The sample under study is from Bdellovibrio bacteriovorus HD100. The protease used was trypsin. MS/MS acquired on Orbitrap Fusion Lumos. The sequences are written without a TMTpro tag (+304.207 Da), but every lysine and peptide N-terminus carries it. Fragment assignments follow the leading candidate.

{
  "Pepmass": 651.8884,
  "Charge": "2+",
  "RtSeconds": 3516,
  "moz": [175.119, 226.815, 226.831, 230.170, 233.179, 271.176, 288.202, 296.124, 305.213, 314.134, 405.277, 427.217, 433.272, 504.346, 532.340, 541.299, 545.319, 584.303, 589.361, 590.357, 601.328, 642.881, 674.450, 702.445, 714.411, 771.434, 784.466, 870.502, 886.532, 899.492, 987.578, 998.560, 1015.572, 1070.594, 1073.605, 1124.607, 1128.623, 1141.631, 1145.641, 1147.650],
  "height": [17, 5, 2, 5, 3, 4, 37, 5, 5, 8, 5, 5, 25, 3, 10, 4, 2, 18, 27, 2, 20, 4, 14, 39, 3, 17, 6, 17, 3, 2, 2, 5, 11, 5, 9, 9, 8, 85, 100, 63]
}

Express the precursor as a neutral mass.
1301.762 Da. Working: subtract the proton mass 1.00728 from the m/z, then multiply by 2.

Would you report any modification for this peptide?
No, none.

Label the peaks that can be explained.
175.12 is y1, 288.20 is y2, 601.33 is y5, 714.41 is y6, 771.43 is y7, 870.50 is y8, 433.27 is b1, 532.34 is b2, 589.36 is b3, 702.45 is b4, 886.53 is b6, 1015.57 is b7, 271.18 is y2-17, 584.30 is y5-17, 405.28 is a1, 504.35 is a2, 674.45 is a4, 987.58 is a7, 642.88 is prec-18(2+), 296.12 is PSE-18 internal, 314.13 is PSE internal, 427.22 is IPSE internal, 305.21 is whole tag

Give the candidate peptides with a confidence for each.
QVGIPSELR (very high)

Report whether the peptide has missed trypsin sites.
Missed cleavages: none.